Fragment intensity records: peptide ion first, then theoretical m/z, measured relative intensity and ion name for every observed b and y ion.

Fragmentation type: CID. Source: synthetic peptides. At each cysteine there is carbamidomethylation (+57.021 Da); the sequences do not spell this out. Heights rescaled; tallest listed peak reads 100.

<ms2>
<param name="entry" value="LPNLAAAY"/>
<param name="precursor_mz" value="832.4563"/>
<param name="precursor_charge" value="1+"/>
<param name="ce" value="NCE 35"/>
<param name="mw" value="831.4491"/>
<mz>325.187 395.193 438.271 509.308 580.345 651.382</mz>
<intensity>3 1 3 14 41 100</intensity>
<ion>"b3" "y4" "b4" "b5" "b6" "b7"</ion>
</ms2>

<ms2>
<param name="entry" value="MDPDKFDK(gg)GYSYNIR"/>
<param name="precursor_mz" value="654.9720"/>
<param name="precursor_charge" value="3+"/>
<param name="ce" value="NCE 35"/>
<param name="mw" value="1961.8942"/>
<mz>247.075 402.246 546.245 557.786 565.309 574.756 615.299 688.833 699.803 752.881 810.394 815.405 838.357 849.345 858.921 872.426 916.434</mz>
<intensity>11 4 6 15 9 4 4 2 6 6 4 7 2 6 100 11 19</intensity>
<ion>"b2" "y3" "b8^2" "y8^2" "y4" "b9^2" "y9^2" "y10^2" "b11^2" "y11^2" "y12^2" "y6" "b13^2" "b7" "y13^2" "y7" "y14^2"</ion>
</ms2>

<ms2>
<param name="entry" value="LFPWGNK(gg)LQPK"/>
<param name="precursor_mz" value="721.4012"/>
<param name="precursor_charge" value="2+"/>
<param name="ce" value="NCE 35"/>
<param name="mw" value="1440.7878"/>
<mz>244.166 372.224 485.308 591.325 664.859 841.489 898.510 1070.578 1084.590 1181.643 1198.637</mz>
<intensity>3 1 1 100 5 1 4 2 1 4 5</intensity>
<ion>"y2" "y3" "y4" "y9^2" "y10^2" "y6" "y7" "b8" "y8" "y9" "b9"</ion>
</ms2>

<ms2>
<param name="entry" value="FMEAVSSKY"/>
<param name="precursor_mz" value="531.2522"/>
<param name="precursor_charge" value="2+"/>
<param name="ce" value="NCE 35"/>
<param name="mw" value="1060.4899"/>
<mz>182.081 279.116 310.176 397.208 408.159 440.715 457.718 479.196 484.240 578.264 583.309 654.346 665.296 752.328 783.388 880.423 914.429</mz>
<intensity>24 28 5 11 16 6 2 19 57 40 27 32 8 7 100 66 6</intensity>
<ion>"y1" "b2" "y2" "y3" "b3" "b8^2" "y8^2" "b4" "y4" "b5" "y5" "y6" "b6" "b7" "y7" "b8" "y8"</ion>
</ms2>

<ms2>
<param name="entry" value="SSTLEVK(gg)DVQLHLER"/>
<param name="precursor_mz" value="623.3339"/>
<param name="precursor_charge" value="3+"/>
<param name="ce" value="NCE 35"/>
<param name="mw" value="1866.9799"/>
<mz>276.119 277.656 304.162 334.198 389.203 398.227 417.246 430.230 447.761 487.743 505.275 518.246 554.305 601.307 626.344 657.849 667.389 675.878 726.378 740.399 795.447 796.941 847.441 859.452 890.981 894.516 974.479 1009.543 1201.606</mz>
<intensity>3 2 2 2 4 2 6 2 22 6 9 5 15 5 2 2 21 35 2 47 6 100 32 2 2 3 4 2 1</intensity>
<ion>"b3" "y4^2" "y2" "y5^2" "b4" "y6^2" "y3" "b7^2" "y7^2" "b8^2" "y8^2" "b5" "y4" "b10^2" "y9^2" "b11^2" "y5" "y10^2" "b12^2" "y11^2" "y6" "y12^2" "b14^2" "b7" "y14^2" "y7" "b8" "y8" "b10"</ion>
</ms2>

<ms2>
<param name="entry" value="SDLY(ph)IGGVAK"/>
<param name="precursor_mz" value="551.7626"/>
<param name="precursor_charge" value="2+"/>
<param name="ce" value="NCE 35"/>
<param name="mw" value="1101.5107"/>
<mz>203.066 216.134 218.150 316.150 317.218 374.240 431.261 450.733 508.247 544.345 559.180 672.264 729.286 786.307 787.375 885.375 900.459 956.412</mz>
<intensity>5 2 5 11 3 5 31 100 9 56 12 11 3 2 57 7 22 5</intensity>
<ion>"b2" "y5^2" "y2" "b3" "y3" "y4" "y5" "y8^2" "y9^2" "y6" "b4" "b5" "b6" "b7" "y7" "b8" "y8" "b9"</ion>
</ms2>

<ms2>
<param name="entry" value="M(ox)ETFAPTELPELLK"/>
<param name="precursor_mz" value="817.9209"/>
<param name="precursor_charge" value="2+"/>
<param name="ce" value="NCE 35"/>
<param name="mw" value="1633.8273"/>
<mz>277.085 378.133 520.305 525.201 596.238 599.376 712.460 794.339 841.503 923.382 942.551 1036.466 1039.603 1110.641 1257.709 1358.757 1375.645 1488.729</mz>
<intensity>4 5 2 3 21 15 8 1 2 3 2 8 100 32 16 8 2 3</intensity>
<ion>"b2" "b3" "y9^2" "b4" "b5" "y5" "y6" "b7" "y7" "b8" "y8" "b9" "y9" "y10" "y11" "y12" "b12" "b13"</ion>
</ms2>

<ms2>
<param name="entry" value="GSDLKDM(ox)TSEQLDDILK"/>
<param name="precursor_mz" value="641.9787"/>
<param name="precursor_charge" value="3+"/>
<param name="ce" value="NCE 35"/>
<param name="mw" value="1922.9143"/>
<mz>260.197 358.713 373.281 382.168 422.742 432.692 476.208 487.264 488.308 501.267 530.780 540.729 581.304 603.335 604.759 616.294 654.821 661.301 712.335 716.419 718.814 763.329 776.328 832.870 844.477 864.377 889.412 890.438 933.954 951.409 973.520 1060.552 1080.451 1208.510</mz>
<intensity>15 3 18 1 22 5 16 14 15 9 12 24 8 100 70 11 5 45 9 100 16 12 46 51 88 22 64 82 5 16 46 9 18 1</intensity>
<ion>"y2" "y6^2" "y3" "b7^2" "y7^2" "b8^2" "b9^2" "y8^2" "y4" "b5" "y9^2" "b10^2" "y10^2" "y5" "b11^2" "b6" "y11^2" "b12^2" "y12^2" "y6" "b13^2" "b7" "b14^2" "b15^2" "y7" "b8" "b16^2" "y15^2" "y16^2" "b9" "y8" "y9" "b10" "b11"</ion>
</ms2>

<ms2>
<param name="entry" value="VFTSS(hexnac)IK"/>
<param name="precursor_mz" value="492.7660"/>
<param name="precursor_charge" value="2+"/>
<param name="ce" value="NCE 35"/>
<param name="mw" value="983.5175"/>
<mz>147.113 247.144 435.224 443.232 637.340 725.335 738.388 838.419 885.456</mz>
<intensity>1 42 1 5 9 1 100 2 5</intensity>
<ion>"y1" "b2" "b4" "y6^2" "y4" "b5" "y5" "b6" "y6"</ion>
</ms2>

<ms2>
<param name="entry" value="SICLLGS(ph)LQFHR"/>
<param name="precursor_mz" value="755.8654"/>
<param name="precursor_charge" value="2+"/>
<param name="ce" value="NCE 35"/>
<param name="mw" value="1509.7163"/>
<mz>312.178 361.154 434.197 459.246 474.238 575.792 587.322 644.344 655.807 668.810 700.389 712.349 811.342 867.387 924.426 1037.493 1052.485 1150.577 1199.553 1310.608 1336.612</mz>
<intensity>28 62 2 73 59 11 100 31 50 41 76 52 2 34 99 41 36 18 4 4 15</intensity>
<ion>"y2" "b3" "y6^2" "y3" "b4" "y9^2" "b5" "b6" "y10^2" "b11^2" "y5" "y11^2" "b7" "y6" "b8" "y8" "b9" "y9" "b10" "y10" "b11"</ion>
</ms2>